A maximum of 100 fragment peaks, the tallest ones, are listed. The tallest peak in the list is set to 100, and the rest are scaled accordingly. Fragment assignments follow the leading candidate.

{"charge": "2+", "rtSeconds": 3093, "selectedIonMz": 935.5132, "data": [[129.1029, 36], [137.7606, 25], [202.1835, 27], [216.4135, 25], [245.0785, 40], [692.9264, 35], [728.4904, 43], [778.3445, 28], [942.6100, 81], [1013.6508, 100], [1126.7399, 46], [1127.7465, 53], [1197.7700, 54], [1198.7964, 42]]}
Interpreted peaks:
  728.4904 y6
  942.6100 y8 +TL
  1013.6508 y9 +A
  1126.7399 y10 +L
  1197.7700 y11 +A
  245.0785 b2 +ED
  1127.7465 y10 isotope
ID: EDIEGEALATLVVNKLR (confidence 90%)
Modified residues: none | Molecular formula: C81H140N22O28 | Monoisotopic mass: 1869.0207 Da | Precursor mass error: -4.8 ppm | From protein: Chaperonin GroEL (groL, A0A4V0YRB5) | Specificity: one end was not made by the enzyme

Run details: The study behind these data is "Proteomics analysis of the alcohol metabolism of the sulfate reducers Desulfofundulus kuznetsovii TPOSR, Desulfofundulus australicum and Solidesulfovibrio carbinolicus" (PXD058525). The sample: material: cells; genotype: wild type; treatment: electron donor: ethanol; dose: 20 mM; medium: sulfate basal medium with cobalt and vitamin B12; time: mid-exponential phase. The proteins were cleaved with trypsin. Which instrument and fragmentation? Orbitrap Exploris 480 and HCD.